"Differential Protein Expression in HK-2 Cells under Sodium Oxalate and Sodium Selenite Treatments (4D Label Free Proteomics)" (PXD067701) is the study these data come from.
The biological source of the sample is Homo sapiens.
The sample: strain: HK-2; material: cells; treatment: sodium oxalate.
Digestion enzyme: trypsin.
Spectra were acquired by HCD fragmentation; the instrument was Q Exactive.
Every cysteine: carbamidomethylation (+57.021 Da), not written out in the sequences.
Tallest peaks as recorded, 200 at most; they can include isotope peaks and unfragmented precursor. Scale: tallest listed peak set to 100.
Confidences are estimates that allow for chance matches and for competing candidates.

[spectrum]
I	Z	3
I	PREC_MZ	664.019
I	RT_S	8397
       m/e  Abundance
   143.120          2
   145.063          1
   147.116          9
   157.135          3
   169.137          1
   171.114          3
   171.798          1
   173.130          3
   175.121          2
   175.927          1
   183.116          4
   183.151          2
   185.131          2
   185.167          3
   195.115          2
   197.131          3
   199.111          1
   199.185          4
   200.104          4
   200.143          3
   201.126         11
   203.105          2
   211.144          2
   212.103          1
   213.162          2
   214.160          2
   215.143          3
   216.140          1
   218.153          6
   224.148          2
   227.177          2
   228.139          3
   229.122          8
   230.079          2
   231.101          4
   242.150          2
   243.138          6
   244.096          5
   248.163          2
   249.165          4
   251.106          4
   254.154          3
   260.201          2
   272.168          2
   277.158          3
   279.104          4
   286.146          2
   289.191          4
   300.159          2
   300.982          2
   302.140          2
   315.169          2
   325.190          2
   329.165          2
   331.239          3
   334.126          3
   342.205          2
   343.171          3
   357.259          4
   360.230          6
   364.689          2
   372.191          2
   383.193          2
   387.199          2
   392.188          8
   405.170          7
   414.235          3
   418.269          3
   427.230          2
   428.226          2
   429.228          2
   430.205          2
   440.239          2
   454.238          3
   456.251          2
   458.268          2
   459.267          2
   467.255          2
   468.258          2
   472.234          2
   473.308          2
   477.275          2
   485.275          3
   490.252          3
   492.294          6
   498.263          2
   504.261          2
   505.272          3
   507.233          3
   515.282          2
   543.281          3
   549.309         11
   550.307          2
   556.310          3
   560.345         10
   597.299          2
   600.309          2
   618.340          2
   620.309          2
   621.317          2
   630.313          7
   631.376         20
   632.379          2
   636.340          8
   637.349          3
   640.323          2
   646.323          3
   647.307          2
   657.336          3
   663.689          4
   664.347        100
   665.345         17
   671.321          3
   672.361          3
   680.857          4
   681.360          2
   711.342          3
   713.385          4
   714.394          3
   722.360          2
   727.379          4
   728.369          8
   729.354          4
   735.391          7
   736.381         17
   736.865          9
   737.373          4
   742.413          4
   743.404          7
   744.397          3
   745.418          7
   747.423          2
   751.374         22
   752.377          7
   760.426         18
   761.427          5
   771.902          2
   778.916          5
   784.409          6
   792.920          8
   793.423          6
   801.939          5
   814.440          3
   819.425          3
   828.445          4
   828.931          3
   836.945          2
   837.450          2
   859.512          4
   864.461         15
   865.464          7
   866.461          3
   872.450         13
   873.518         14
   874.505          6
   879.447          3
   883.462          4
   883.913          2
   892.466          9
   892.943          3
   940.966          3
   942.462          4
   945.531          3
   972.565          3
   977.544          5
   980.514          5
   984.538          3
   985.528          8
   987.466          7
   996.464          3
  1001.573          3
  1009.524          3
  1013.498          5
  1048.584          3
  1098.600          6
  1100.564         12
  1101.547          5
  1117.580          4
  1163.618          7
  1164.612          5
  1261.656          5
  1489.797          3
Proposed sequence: TEAQLNAVDALIDSMSLAK, firm, 99%
Mods: none
Intensity explained: 21%
Bond coverage: 17 of 18
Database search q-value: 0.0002
Source protein: X-ray repair cross-complementing protein 5 (XRCC5, P13010)
Observed mass: 1989.035 Da
Interpreted peaks: 147.12 is y1, 218.15 is y2, 331.24 is y3, 418.27 is y4, 549.31 is y5, 636.34 is y6, 751.37 is y7, 864.46 is y8, 977.54 is y9, 1048.58 is y10, 1163.62 is y11, 231.10 is b2, 302.14 is b3, 430.21 is b4, 543.28 is b5, 657.34 is b6, 728.37 is b7, 942.46 is b9, 1013.50 is b10, 200.14 is y2-H2O, 201.13 is y2-NH3, 618.34 is y6-H2O, 711.34 is b7-NH3, 996.46 is b10-NH3, 203.11 is a2, 300.16 is internal DAL, 342.21 is internal LID, 550.31 is y5 M+1, 637.35 is y6 M+1, 752.38 is y7 M+1, 865.46 is y8 M+1, 866.46 is y8 M+2, 1164.61 is y11 M+1